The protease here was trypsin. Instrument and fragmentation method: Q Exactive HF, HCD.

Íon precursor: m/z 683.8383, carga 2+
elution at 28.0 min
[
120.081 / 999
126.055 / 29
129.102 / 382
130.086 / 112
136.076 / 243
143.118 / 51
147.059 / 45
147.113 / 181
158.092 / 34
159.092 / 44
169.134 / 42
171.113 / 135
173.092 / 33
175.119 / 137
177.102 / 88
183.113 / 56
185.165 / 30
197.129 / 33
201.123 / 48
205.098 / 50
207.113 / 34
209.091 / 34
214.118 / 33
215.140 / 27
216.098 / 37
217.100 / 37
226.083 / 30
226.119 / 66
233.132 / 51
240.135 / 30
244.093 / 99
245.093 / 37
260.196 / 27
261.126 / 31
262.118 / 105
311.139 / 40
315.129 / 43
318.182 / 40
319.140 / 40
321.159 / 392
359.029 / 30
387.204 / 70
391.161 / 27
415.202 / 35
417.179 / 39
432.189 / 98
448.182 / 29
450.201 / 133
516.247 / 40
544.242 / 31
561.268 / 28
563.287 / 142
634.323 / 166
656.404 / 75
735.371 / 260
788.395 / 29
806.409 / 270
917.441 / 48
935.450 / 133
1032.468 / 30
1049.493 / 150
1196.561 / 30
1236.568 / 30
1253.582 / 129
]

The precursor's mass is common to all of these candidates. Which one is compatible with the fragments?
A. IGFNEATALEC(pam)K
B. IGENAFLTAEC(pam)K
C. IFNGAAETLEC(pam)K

Option A: IGFNEATALEC(pam)K.

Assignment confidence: 0.90
Fragment matches:
* 120.08 = imm. F
* 129.10 = y1-H2O
* 130.09 = y1-NH3
* 143.12 = a2
* 147.11 = y1
* 171.11 = b2
* 173.09 = AT internal
* 177.10 = GF-CO internal
* 205.10 = GF internal
* 216.10 = NE-CO internal
* 226.08 = NE-H2O internal
* 244.09 = NE internal
* 262.12 = FN internal
* 315.13 = NEA internal
* 318.18 = b3
* 319.14 = GFN internal
* 321.16 = y2
* 391.16 = FNE internal
* 415.20 = b4-NH3
* 417.18 = LEC(pam) internal
* 432.19 = y3-H2O
* 448.18 = GFNE internal
* 450.20 = y3
* 516.25 = y9-H2O^2
* 544.24 = b5-NH3
* 561.27 = b5
* 563.29 = y4
* 634.32 = y5
* 735.37 = y6
* 788.40 = y7-H2O
* 806.41 = y7
* 917.44 = y8-H2O
* 935.45 = y8
* 1032.47 = y9-NH3
* 1049.49 = y9
* 1196.56 = y10
* 1236.57 = y11-NH3
* 1253.58 = y11